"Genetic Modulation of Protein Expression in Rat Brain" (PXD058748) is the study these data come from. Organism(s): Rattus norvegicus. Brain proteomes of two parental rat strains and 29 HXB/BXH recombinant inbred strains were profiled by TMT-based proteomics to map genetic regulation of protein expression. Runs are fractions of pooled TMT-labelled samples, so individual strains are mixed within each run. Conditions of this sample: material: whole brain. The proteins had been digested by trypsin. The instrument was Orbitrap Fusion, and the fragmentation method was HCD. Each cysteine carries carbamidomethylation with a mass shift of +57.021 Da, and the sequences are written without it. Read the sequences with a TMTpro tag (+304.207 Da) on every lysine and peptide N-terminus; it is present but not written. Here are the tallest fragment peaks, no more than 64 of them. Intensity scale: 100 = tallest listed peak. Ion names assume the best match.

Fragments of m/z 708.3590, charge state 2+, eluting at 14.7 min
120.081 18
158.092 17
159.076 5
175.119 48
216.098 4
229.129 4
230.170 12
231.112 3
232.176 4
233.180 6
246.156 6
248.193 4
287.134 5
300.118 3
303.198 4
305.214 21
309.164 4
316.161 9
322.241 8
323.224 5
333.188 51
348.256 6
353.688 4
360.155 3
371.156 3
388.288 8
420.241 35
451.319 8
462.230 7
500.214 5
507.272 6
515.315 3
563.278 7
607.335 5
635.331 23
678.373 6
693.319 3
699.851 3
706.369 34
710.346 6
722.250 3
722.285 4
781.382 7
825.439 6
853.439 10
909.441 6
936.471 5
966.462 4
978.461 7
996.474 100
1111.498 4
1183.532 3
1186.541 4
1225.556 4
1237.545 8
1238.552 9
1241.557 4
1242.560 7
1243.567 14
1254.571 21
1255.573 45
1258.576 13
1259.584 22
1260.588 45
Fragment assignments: 120.081 -> F immonium, 158.092 -> y1-17, 159.076 -> internal-SA, 175.119 -> y1, 216.098 -> internal-SQ, 229.129 -> y2-17, 246.156 -> y2, 287.134 -> internal-SQA, 305.214 -> intact tag, 316.161 -> y3-17, 333.188 -> y3, 420.241 -> b1, 462.230 -> y4, 507.272 -> b2, 563.278 -> y5, 607.335 -> a3, 635.331 -> b3, 678.373 -> a4, 693.319 -> y6-17, 699.851 -> parent-17^2, 706.369 -> b4, 710.346 -> y6, 781.382 -> y7, 825.439 -> a5, 853.439 -> b5, 909.441 -> y8, 936.471 -> b6-18, 978.461 -> y9-18, 996.474 -> y9
Putative peptide: DSQAFTESAR (prob. 99%)
Modified residues: only the fixed ones | Molecular formula: C53[13C]7H95N15[15N]2O22 | Calculated monoisotopic mass: 1414.7013 Da | Bond coverage: 9 of 9 | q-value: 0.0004 | Neutral mass: 1414.703 Da